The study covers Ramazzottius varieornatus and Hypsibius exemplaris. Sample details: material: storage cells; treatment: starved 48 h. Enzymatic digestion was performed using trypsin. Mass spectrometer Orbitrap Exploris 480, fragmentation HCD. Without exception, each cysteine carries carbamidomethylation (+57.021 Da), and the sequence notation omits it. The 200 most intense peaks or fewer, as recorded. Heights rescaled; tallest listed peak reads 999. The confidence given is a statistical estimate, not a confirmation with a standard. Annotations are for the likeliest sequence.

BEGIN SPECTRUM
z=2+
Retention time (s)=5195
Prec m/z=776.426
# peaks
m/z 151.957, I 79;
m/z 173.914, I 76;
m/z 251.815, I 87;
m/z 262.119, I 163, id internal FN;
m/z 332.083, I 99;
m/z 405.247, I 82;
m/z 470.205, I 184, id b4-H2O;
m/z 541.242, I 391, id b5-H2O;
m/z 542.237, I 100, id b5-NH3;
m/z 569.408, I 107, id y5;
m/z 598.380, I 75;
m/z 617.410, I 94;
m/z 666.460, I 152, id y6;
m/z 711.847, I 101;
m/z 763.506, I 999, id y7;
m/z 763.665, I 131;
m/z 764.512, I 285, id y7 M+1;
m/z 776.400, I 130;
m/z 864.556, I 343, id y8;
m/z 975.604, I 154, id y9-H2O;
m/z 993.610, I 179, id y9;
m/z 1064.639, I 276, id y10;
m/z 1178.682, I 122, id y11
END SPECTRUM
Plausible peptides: {"EPFNAETPPPLLVK": "99%"}
Modified residues: none; Molecular formula: C73H114N16O21; Explained intensity: 78%; Backbone bonds with an ion: 7 of 13; From protein: Sulfite oxidase (RvY_08214, A0A1D1V7T1); Position in protein: 27-40; Order taken from the database: E1-F3, P10-K14